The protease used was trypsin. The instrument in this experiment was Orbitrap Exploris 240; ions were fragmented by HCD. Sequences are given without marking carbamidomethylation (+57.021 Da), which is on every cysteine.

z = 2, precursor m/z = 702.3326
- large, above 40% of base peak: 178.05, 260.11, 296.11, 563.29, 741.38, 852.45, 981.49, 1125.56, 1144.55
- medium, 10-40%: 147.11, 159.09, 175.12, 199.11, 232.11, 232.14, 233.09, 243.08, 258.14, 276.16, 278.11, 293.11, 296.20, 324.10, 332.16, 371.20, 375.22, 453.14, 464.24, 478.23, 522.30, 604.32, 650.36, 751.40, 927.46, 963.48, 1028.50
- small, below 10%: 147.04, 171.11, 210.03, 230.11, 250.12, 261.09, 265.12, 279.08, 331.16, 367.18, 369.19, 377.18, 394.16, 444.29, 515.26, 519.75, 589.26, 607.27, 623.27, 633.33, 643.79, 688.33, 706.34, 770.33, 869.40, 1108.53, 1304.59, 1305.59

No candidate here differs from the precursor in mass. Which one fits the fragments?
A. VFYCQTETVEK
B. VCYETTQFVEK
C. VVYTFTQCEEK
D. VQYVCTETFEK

B, sequence VCYETTQFVEK. b and y ions matched to peaks: 4 for A, 11 for B, 3 for C and 3 for D.

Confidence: 99%
Ion assignments: 260.11 b2, 1144.55 y9, 981.49 y8, 852.45 y7, 296.11 internal-CY-CO, 232.11 a2, 522.30 y4, 751.40 y6, 375.22 y3, 276.16 y2, 147.11 y1, 258.14 y2-H2O, 293.11 internal-YE, 963.48 y8-H2O, 324.10 internal-CY, 650.36 y5, 478.23 internal-TTQF, 453.14 internal-CYE, 377.18 internal-TQF, 265.12 internal-YE-CO, 633.33 y5-NH3, 1305.59 y10 iso1, 331.16 internal-TTQ, 1304.59 y10, 230.11 internal-TQ, 643.79 y10-H2O++, 394.16 internal-YET